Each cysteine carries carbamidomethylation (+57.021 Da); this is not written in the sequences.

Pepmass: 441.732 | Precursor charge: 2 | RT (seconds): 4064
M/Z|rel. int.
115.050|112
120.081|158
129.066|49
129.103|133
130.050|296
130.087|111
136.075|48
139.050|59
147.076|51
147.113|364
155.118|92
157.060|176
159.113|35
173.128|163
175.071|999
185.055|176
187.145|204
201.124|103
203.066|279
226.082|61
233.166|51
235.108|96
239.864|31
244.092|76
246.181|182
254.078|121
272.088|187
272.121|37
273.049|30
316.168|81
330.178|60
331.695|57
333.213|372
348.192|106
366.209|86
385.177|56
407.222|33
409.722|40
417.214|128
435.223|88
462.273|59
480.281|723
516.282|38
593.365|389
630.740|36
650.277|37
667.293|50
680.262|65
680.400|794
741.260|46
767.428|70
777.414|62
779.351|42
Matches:
- DSSLFSVK - very high, 99%
Elemental formula: C39H63N9O14
Theoretical neutral mass: 881.4494 Da
Cleavages seen: 7 of 7
Source protein: Thioredoxin domain-containing protein (RvY_03892-1, A0A1D1UVB2)
Location: 62-69
Taxon: Ramazzottius varieornatus
Neutral mass: 881.449 Da
Order not fixed by the main ion series: none
Identified fragments: a2+ = 175.071, y6+ = 680.400, y4+ = 480.281, y5+ = 593.365, y3+ = 333.213, y1+ = 147.113, b2+ = 203.066, b3-H2O+ = 272.088, y2+ = 246.181, b2-H2O+ = 185.055, internal SL-CO = 173.128, Imm-F = 120.081, y1-H2O+ = 129.103, y1-NH3+ = 130.087, internal SLF = 348.192, internal SL = 201.124, internal FS = 235.108, internal SSLF = 435.223, y7+ = 767.428, internal SLF-H2O = 330.178, y4-H2O+ = 462.273, y6-H2O++ = 331.695

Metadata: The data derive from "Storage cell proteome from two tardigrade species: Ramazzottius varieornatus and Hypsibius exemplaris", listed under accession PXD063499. Organisms in this study: Ramazzottius varieornatus and Hypsibius exemplaris. Sample conditions: material: storage cells; treatment: starved 48 h. For digestion, trypsin was used. Fragmentation: HCD; instrument: Orbitrap Exploris 480.